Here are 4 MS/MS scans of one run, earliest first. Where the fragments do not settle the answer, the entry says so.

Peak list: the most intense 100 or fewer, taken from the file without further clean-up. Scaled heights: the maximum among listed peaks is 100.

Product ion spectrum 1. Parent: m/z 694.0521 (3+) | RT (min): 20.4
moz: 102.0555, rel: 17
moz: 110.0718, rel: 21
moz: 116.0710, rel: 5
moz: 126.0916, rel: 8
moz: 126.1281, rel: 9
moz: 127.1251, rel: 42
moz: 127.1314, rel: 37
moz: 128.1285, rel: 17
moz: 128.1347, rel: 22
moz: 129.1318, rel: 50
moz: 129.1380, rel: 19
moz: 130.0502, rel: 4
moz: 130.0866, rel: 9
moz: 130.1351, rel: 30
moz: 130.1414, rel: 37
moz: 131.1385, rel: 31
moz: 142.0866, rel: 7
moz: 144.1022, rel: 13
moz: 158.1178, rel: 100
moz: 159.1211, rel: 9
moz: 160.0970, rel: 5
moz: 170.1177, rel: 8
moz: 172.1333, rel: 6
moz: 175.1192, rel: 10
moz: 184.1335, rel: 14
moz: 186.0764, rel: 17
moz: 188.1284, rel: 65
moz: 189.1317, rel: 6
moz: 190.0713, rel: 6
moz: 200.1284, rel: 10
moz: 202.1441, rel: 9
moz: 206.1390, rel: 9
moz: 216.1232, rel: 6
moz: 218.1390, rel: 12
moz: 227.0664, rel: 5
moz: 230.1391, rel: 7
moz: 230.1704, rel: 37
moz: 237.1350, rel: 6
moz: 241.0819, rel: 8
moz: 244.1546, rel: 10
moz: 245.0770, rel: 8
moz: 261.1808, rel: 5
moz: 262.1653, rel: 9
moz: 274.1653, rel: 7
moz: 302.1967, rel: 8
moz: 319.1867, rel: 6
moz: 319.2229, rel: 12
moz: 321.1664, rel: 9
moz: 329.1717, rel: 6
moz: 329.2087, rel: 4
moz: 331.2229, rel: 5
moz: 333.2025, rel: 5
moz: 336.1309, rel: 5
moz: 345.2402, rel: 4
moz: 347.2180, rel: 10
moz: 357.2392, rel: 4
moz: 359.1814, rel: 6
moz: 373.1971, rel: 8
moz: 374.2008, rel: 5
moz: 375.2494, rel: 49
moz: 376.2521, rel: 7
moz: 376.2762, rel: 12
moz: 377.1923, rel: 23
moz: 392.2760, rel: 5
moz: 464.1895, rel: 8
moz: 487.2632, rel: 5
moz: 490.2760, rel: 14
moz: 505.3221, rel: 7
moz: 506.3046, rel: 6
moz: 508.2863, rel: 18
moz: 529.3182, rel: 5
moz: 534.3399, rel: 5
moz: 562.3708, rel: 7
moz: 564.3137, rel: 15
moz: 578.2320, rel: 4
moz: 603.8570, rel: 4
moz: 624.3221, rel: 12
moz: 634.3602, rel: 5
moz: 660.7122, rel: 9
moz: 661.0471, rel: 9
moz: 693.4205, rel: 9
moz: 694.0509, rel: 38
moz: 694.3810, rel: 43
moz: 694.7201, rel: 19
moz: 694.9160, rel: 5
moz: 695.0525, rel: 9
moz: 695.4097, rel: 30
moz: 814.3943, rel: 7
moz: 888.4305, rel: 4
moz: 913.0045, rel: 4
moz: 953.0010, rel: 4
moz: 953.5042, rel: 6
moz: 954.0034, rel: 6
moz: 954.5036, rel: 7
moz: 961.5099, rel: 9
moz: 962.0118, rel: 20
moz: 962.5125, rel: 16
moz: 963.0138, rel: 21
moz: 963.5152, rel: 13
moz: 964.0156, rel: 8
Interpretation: (tmt)-AK(succ)SEENTK(tmt)EEK(tmt)
Match probability: 0.40
Alternative assignments: none
Fragment assignments: 102.0555 imm E, 126.1281 tag reporter, 127.1251 tag reporter, 127.1314 tag reporter, 128.1285 tag reporter, 128.1347 tag reporter, 129.1318 tag reporter, 129.1380 tag reporter, 130.1351 tag reporter, 130.1414 tag reporter, 131.1385 tag reporter, 230.1704 intact tag, 244.1546 y_2-H2O++, 373.1971 b_4++, 376.2762 y_1+, 505.3221 y_2+, 529.3182 b_2+, 603.8570 y_6++, 634.3602 y_3+, 694.0509 precursor+++, 694.3810 precursor+++ M+1, 694.7201 precursor+++ M+2, 695.0525 precursor+++ M+3

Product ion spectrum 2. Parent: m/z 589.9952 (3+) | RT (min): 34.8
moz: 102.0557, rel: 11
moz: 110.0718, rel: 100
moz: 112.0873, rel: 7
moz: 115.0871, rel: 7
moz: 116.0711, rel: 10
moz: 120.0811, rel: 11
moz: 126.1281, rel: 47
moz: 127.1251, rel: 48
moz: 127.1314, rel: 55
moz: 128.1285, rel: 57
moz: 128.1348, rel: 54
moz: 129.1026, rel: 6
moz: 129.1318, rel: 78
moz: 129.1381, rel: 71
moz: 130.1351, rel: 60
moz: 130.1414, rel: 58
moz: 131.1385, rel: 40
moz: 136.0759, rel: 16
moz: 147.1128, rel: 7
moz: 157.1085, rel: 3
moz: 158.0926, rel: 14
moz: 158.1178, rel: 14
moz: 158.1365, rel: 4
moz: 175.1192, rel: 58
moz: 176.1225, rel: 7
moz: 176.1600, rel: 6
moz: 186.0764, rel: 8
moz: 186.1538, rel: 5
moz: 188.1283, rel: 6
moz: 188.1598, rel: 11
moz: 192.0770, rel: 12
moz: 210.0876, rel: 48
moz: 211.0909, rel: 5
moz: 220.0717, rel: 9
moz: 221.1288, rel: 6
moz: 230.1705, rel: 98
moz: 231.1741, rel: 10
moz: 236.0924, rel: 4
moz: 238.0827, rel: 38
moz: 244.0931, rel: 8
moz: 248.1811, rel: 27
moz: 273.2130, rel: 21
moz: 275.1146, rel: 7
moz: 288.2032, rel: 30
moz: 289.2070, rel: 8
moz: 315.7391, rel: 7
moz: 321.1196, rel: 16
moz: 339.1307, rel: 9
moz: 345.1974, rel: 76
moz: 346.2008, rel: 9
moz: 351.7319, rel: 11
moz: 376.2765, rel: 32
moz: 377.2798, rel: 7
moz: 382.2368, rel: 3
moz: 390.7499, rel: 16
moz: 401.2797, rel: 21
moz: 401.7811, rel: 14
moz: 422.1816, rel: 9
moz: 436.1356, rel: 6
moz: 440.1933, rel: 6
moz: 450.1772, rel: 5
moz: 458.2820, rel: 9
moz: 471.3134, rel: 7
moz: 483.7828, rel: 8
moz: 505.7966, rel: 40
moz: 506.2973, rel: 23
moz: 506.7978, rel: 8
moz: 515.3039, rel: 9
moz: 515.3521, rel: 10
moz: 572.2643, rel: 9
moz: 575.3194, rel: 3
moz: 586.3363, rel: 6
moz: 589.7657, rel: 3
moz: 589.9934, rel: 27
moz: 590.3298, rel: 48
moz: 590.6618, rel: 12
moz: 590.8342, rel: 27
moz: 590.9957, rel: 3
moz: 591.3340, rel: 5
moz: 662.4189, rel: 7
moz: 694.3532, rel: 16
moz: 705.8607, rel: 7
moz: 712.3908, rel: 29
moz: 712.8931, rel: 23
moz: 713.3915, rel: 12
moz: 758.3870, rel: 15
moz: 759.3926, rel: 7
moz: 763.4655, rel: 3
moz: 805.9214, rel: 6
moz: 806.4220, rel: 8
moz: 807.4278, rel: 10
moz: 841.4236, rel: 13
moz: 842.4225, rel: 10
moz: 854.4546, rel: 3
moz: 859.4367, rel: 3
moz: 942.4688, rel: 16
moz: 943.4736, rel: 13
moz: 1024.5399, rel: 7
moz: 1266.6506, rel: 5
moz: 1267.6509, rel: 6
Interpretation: (tmt)-N(deam)GLAGDTETFRK(tmt)
Match probability: 0.95
Alternative assignments: none
Cleavages seen: 7 of 11
Fragment assignments: 102.0557 imm E, 112.0873 imm R-NH3, 120.0811 imm F, 126.1281 tag reporter, 127.1251 tag reporter, 127.1314 tag reporter, 128.1285 tag reporter, 128.1348 tag reporter, 129.1318 tag reporter, 129.1381 tag reporter, 130.1351 tag reporter, 130.1414 tag reporter, 131.1385 tag reporter, 230.1705 intact tag, 231.1741 intact tag M+1, 244.0931 internal AGD, 345.1974 b_1+, 346.2008 b_1+ M+1, 376.2765 y_1+, 377.2798 y_1+ M+1, 382.2368 y_4-NH3++, 390.7499 y_4++, 505.7966 y_6++, 506.2973 y_6++ M+1, 506.7978 y_6++ M+2, 515.3039 b_3+, 515.3521 y_2-NH3+, 586.3363 b_4+, 589.9934 precursor+++, 590.3298 precursor+++ M+1, 590.6618 precursor+++ M+2, 590.9957 precursor+++ M+3, 662.4189 y_3-NH3+, 712.3908 y_11++, 712.8931 y_11++ M+1, 713.3915 y_11++ M+2, 758.3870 b_6+, 759.3926 b_6+ M+1, 763.4655 y_4-NH3+, 841.4236 b_7-H2O+, 842.4225 b_7-H2O+ M+1, 859.4367 b_7+

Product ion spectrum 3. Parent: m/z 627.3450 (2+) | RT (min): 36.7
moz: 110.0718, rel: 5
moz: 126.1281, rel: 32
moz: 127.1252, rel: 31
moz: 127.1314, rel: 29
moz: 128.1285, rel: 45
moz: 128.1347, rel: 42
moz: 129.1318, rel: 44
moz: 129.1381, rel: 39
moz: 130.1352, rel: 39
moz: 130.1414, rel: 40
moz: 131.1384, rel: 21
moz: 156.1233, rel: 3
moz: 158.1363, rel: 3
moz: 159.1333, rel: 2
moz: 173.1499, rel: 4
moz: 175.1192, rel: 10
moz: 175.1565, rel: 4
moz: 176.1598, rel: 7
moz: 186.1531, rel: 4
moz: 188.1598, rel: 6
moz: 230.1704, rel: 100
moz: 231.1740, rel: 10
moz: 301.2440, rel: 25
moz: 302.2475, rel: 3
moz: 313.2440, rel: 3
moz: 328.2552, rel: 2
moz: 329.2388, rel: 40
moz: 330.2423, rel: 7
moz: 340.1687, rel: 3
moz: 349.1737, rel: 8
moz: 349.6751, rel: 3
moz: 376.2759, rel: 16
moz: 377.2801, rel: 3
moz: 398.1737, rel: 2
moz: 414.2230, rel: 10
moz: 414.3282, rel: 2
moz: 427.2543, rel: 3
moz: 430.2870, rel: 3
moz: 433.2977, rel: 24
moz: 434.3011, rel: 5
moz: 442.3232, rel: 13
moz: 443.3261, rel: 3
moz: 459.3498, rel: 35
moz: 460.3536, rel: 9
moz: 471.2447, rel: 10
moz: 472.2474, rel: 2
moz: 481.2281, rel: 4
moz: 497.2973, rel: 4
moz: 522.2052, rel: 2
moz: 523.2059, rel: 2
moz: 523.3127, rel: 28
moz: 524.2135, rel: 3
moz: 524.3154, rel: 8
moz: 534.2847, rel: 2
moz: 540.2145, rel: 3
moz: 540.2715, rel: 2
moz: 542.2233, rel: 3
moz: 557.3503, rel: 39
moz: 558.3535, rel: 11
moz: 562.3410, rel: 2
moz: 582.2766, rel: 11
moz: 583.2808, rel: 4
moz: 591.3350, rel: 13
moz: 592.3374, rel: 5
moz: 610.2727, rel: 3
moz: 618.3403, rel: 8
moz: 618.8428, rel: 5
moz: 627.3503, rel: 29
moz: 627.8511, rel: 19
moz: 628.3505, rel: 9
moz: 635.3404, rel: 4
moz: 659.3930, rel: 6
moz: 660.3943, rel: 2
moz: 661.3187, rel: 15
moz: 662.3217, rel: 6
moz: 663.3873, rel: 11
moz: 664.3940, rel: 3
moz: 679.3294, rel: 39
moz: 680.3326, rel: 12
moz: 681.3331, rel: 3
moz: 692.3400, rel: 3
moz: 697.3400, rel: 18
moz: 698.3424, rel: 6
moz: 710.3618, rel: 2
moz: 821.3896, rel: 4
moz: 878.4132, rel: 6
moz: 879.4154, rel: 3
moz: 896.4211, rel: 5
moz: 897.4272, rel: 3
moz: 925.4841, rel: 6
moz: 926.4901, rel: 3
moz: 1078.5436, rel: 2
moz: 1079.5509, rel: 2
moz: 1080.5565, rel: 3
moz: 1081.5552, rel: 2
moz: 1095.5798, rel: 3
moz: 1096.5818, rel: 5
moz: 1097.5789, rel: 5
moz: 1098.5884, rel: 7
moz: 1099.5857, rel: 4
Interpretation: (tmt)-VLDPEGK(tmt) with a calcium ion in place of two protons (+37.947 Da); the site is not settled
Match probability: 0.90
Alternative assignments: none
Fragment assignments: 126.1281 tag reporter, 127.1252 tag reporter, 127.1314 tag reporter, 128.1285 tag reporter, 128.1347 tag reporter, 129.1318 tag reporter, 129.1381 tag reporter, 130.1352 tag reporter, 130.1414 tag reporter, 131.1384 tag reporter, 230.1704 intact tag, 231.1740 intact tag M+1, 301.2440 a_1+, 302.2475 a_1+ M+1, 329.2388 b_1+, 330.2423 b_1+ M+1, 376.2759 y_1+, 377.2801 y_1+ M+1, 398.1737 y_5-NH3++, 414.3282 a_2+, 433.2977 y_2+, 434.3011 y_2+ M+1, 442.3232 b_2+, 443.3261 b_2+ M+1, 562.3410 y_3+, 618.3403 precursor-H2O++, 618.8428 precursor-H2O++ M+1, 659.3930 y_4+, 660.3943 y_4+ M+1, 821.3896 b_5+, 878.4132 b_6+, 879.4154 b_6+ M+1

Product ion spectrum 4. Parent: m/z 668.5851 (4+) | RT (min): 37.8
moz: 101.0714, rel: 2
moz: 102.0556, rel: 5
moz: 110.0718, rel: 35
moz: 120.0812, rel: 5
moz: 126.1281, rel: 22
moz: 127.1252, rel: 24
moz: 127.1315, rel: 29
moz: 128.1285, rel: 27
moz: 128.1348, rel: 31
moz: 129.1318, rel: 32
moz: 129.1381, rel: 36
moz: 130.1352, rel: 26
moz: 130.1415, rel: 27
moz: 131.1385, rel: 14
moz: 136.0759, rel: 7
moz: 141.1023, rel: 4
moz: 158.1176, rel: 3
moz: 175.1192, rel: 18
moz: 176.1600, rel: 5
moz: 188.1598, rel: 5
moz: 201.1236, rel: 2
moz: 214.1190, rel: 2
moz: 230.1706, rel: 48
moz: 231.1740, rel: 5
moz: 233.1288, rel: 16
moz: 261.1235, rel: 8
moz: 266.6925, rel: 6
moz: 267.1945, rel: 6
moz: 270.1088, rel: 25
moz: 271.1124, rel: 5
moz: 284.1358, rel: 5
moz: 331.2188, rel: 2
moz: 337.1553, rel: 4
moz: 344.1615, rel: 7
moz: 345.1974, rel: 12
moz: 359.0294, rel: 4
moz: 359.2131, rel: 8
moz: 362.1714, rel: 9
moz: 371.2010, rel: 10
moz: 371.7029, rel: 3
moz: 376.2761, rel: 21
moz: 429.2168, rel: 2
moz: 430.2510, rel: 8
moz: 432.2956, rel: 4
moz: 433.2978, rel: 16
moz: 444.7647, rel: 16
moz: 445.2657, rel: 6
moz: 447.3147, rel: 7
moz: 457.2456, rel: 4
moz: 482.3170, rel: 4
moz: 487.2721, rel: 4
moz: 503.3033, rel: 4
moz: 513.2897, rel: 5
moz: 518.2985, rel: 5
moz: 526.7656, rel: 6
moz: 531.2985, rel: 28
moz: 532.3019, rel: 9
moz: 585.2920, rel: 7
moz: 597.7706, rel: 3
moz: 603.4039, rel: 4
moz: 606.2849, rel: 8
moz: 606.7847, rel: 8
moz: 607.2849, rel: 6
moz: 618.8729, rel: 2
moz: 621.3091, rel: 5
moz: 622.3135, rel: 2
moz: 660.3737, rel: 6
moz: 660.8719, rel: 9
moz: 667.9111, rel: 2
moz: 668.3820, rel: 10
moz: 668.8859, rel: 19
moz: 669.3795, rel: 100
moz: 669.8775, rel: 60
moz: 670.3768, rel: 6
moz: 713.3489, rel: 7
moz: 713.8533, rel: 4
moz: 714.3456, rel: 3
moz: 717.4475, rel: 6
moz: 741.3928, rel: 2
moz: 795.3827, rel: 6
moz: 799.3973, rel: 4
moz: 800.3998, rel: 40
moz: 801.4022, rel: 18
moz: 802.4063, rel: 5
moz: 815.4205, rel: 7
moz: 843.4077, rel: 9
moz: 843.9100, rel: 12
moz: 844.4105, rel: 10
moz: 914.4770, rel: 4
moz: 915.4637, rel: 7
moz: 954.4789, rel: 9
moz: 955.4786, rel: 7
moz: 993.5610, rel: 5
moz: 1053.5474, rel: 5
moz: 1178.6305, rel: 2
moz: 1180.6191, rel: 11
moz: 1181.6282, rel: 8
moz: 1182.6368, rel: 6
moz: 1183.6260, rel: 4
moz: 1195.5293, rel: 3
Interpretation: (tmt)-EATPGDIAPYTIPEEDRHC(cam)IR selected as M+2
Match probability: 0.99
Alternative assignments: none
Cleavages seen: 10 of 20
Fragment assignments: 102.0556 imm E, 110.0718 imm H, 126.1281 tag reporter, 127.1252 tag reporter, 127.1315 tag reporter, 128.1285 tag reporter, 128.1348 tag reporter, 129.1318 tag reporter, 129.1381 tag reporter, 130.1352 tag reporter, 130.1415 tag reporter, 131.1385 tag reporter, 136.0759 imm Y, 175.1192 y_1+, 230.1706 intact tag, 231.1740 intact tag M+1, 270.1088 internal PGD, 271.1124 internal PGD M+1, 331.2188 a_1+, 344.1615 internal PYT-H2O, 359.2131 b_1+, 362.1714 internal PYT, 371.2010 y_5++, 371.7029 y_5++ M+1, 430.2510 b_2+, 503.3033 a_3+, 513.2897 b_3-H2O+, 531.2985 b_3+, 532.3019 b_3+ M+1, 585.2920 y_4+, 597.7706 y_9-NH3++, 606.2849 y_9++, 606.7847 y_9++ M+1, 607.2849 y_9++ M+2, 713.3489 y_11++, 713.8533 y_11++ M+1, 741.3928 y_5+, 800.3998 b_6+, 801.4022 b_6+ M+1, 802.4063 b_6+ M+2, 843.4077 y_13++, 843.9100 y_13++ M+1, 844.4105 y_13++ M+2

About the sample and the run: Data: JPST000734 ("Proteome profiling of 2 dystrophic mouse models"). The sample comes from Mus musculus. The sample: strain: C57BL/6 background; material: tibialis anterior muscle; health: mixed: healthy and Duchenne muscular dystrophy models; multiplexed genotypes: wild type, mdx, mdx52 (3 mice each); fraction: IEF fraction 41. The proteins had been digested by trypsin. Spectra were acquired by HCD fragmentation; the instrument was Q Exactive.